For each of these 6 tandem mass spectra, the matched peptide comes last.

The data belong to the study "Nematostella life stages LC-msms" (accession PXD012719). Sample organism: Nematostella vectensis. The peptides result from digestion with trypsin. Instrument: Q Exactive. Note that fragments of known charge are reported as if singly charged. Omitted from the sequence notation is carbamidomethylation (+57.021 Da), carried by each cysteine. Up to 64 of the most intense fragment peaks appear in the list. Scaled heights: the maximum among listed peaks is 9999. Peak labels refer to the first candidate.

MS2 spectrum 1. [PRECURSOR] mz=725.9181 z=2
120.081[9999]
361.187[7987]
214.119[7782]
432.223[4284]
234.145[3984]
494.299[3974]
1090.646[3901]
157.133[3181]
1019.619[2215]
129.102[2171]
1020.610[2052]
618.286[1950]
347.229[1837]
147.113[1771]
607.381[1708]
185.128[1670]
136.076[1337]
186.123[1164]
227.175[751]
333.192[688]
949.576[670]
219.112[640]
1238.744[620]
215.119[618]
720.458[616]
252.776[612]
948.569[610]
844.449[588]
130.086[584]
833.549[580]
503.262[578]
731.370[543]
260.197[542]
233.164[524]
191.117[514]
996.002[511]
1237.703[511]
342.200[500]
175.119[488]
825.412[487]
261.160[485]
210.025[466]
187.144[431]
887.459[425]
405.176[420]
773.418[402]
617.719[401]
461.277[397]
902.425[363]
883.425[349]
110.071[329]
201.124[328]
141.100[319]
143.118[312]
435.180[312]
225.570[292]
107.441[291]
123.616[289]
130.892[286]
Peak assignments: y1 +K (147.113) | y2 +S (234.145) | y3 +L (347.229) | y4 +F (494.299) | y5 +L (607.381) | y6 +L (720.458) | y7 +L (833.549) | y8 +D (948.569) | y9 +A (1019.619) | y10 +A (1090.646) | y11 +F (1237.703) | b2 +(carb)-GL (214.119) | b3 +F (361.187) | b4 +A (432.223) | b5 +A (503.262) | b6 +D (618.286) | b7 +L (731.370) | b8 +L (844.449) | y1-H2O (129.102) | y1-NH3 (130.086) | a2 (186.123) | a3 (333.192) | int(FA-CO) (191.117) | int(LS) (201.124) | int(FA) (219.112) | int(LL) (227.175) | int(LF-CO) (233.164) | int(LF) (261.160) | int(DLL) (342.200) | int(FAAD) (405.176) | int(LFLS) (461.277) | immonium F (120.081) | b2 13C (215.119) | y8 13C (949.576)
Potential peptides:
* (carb)-GLFAADLLLFLSK, high, 90%
Precursor error: -1.0 ppm
Protein: Biliverdin reductase catalytic domain-containing protein (NEMVEDRAFT_v1g220734, A7T143)
Stretches of unproven order: G1-L2

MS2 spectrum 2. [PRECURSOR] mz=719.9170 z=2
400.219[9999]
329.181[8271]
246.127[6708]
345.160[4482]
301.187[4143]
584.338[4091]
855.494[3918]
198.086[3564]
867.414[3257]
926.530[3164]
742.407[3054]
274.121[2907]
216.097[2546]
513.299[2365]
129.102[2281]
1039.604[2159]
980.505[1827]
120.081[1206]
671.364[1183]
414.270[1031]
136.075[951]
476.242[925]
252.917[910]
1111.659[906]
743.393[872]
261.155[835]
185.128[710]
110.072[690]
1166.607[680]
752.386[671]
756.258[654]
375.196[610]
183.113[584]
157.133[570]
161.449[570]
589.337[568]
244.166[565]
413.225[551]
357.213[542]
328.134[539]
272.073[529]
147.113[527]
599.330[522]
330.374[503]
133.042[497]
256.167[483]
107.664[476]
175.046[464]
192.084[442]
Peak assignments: y1 +K (147.113) | y2 +P (244.166) | y3 +G (301.187) | y4 +L (414.270) | y6 +QE (671.364) | y7 +A (742.407) | y8 +I (855.494) | y9 +A (926.530) | y10 +L (1039.604) | b2 +(carb)-TA (216.097) | b3 +L (329.181) | b4 +A (400.219) | b5 +L (513.299) | b6 +A (584.338) | y1-H2O (129.102) | b2-H2O (198.086) | int(AL-CO) (157.133) | int(AL) (185.128) | int(ALA) (256.167)
Potential peptides:
* (carb)-TALALAIAQELGPK, high, 90%
Precursor error: +0.2 ppm
Protein: RuvB-like helicase (NEMVEDRAFT_v1g186514, A7S760)
Stretches of unproven order: T1-A2, Q9-E10

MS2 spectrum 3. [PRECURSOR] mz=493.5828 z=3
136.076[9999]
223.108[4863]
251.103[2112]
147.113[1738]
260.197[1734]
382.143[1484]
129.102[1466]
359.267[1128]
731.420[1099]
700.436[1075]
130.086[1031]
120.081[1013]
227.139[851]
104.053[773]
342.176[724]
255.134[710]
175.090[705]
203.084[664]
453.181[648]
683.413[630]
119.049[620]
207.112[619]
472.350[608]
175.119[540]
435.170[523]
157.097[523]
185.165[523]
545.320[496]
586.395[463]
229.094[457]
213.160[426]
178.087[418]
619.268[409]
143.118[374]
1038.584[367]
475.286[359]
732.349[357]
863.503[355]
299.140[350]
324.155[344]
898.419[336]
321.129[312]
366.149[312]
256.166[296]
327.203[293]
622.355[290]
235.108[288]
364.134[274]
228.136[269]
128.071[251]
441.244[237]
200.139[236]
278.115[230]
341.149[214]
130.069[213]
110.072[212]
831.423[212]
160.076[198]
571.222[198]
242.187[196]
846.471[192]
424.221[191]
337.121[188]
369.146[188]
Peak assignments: y1 +K (147.113) | y2 +L (260.197) | y3 +V (359.267) | y4 +L (472.350) | y5 +N (586.395) | y6 +N (700.436) | y7 +Y (863.503) | b2 +SY (251.103) | b3 +M (382.143) | b4 +A (453.181) | y1-H2O (129.102) | y1-NH3 (130.086) | y2-H2O (242.187) | y6-NH3 (683.413) | y7-NH3 (846.471) | b3-H2O (364.134) | b4-H2O (435.170) | a2 (223.108) | int(MA-CO) (175.090) | int(LV-CO) (185.165) | int(NL-CO) (200.139) | int(MA) (203.084) | int(AY-CO) (207.112) | int(LV) (213.160) | int(NL) (228.136) | int(NN) (229.094) | int(AY) (235.108) | int(YN) (278.115) | int(NLV) (327.203) | int(NNL) (342.176) | int(YMA) (366.149) | int(NNLV) (441.244) | immonium M (104.053) | immonium Y (136.076)
Potential peptides:
* SYMAYYNNLVLK, very high, 99%
Precursor error: -0.7 ppm
Protein: Vitellogenin (NEMVEDRAFT_v1g205229, A7S177)
Termini: one end was not made by the enzyme
Stretches of unproven order: S1-Y2

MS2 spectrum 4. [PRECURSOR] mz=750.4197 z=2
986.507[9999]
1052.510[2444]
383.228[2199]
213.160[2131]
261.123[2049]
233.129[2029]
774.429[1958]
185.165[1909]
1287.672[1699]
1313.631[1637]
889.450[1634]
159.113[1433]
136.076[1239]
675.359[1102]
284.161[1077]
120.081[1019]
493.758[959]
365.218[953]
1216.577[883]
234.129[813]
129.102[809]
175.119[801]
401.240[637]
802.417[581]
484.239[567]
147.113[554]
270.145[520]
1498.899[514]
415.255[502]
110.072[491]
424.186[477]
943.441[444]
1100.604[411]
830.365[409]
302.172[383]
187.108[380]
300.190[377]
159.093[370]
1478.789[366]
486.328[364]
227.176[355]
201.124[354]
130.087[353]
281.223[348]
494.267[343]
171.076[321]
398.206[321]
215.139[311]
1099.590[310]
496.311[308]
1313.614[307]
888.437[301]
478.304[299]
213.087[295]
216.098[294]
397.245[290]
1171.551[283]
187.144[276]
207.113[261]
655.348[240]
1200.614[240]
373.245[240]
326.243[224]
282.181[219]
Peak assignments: y1 +R (175.119) | y6 (675.359) | y7 +V (774.429) | y8 +D (889.450) | y9 +P (986.507) | y9(2+) (493.758) | y10 +L (1099.590) | y12 +ST (1287.672) | b2 +IV (213.160) | b3 +S (300.190) | b4 +T (401.240) | b3-H2O (282.181) | b4-H2O (383.228) | b5-H2O (496.311) | a2 (185.165) | a4 (373.245) | int(VS-CO) (159.113) | int(VS) (187.108) | int(TL-CO) (187.144) | int(PD) (213.087) | int(TL) (215.139) | int(LL) (227.176) | int(STL-H2O) (284.161) | int(STL) (302.172)
Potential peptides:
* IVSTLPDVGGCLLR, very high, 99%
Precursor error: +4.7 ppm
Protein: NACHT domain-containing protein (NEMVEDRAFT_v1g94204, A7RUS0)
Termini: one end was not made by the enzyme
Stretches of unproven order: I1-V2, G9-L13

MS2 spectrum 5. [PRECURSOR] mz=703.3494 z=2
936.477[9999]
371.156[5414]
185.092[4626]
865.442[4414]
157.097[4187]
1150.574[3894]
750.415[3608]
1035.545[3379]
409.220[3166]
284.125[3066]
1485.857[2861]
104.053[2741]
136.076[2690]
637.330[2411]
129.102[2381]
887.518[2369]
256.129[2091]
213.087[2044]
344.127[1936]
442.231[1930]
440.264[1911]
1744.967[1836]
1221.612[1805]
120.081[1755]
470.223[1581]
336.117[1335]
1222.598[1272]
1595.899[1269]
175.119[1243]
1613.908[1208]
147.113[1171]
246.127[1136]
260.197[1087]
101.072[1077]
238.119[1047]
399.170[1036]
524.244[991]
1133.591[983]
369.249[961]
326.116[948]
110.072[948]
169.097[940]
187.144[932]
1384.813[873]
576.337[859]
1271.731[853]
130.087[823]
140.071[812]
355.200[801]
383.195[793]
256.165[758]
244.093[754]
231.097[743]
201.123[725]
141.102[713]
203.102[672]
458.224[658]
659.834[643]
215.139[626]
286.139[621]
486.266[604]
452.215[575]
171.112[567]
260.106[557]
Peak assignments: y1 +R (175.119) | y3 +YA (409.220) | y4 +D (524.244) | y5 +I (637.330) | y6 +I (750.415) | y7 +D (865.442) | y8 +A (936.477) | y9 +V (1035.545) | y10 +D (1150.574) | y11 +A (1221.612) | y12(2+) +P (659.834) | b2 +SP (185.092) | b3 +A (256.129) | b4 +D (371.156) | b5 +V (470.223) | b3-H2O (238.119) | b5-H2O (452.215) | a2 (157.097) | a5 (442.231) | int(PA-CO) (141.102) | int(PA) (169.097) | int(VA) (171.112) | int(PAD) (284.125) | int(ADV) (286.139) | int(PADV) (383.195) | immonium Y (136.076)
Potential peptides:
* SPADVADIIDYAR, very high, 99%
Precursor error: -3.0 ppm
Protein: Beta-hexosaminidase (NEMVEDRAFT_v1g237718, A7RET7)
Termini: one end was not made by the enzyme
Stretches of unproven order: Y11-A12

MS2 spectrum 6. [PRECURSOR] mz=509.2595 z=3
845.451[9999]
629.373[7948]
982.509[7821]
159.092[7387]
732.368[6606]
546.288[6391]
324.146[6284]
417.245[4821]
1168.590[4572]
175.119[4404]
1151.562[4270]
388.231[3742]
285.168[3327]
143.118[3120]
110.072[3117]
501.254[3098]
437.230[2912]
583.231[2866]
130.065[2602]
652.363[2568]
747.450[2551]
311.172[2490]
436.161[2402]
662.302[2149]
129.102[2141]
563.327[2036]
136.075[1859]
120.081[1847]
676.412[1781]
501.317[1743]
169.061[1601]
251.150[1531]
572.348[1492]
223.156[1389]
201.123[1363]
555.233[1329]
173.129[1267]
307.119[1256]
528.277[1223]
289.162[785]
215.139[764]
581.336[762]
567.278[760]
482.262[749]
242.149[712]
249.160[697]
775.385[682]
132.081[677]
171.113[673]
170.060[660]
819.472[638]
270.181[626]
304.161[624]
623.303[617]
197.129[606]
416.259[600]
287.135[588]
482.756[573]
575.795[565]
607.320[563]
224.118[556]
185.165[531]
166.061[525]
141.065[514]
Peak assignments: y1 +R (175.119) | y2 +E (304.161) | y3 +L (417.245) | y4 +E (546.288) | y5 +W (732.368) | y6 +L (845.451) | y7 +H (982.509) | y8 +W (1168.590) | y2-NH3 (287.135) | y4-H2O (528.277) | y7-H2O(2+) (482.756) | y8-NH3 (1151.562) | y8-H2O(2+) (575.795) | b2-H2O (169.061) | b6-H2O (662.302) | b7-H2O (775.385) | int(GL-CO) (143.118) | int(GL) (171.113) | int(HL-CO) (223.156) | int(HL) (251.150) | int(WH) (324.146) | int(LWH) (437.230) | immonium H (110.072) | immonium W (159.092)
Potential peptides:
* EGGLWHLWELER via the M+1 peak, very high, 99%
Protein: PLL-like beta propeller domain-containing protein (NEMVEDRAFT_v1g119730, A7SIL6)
Stretches of unproven order: E1-L4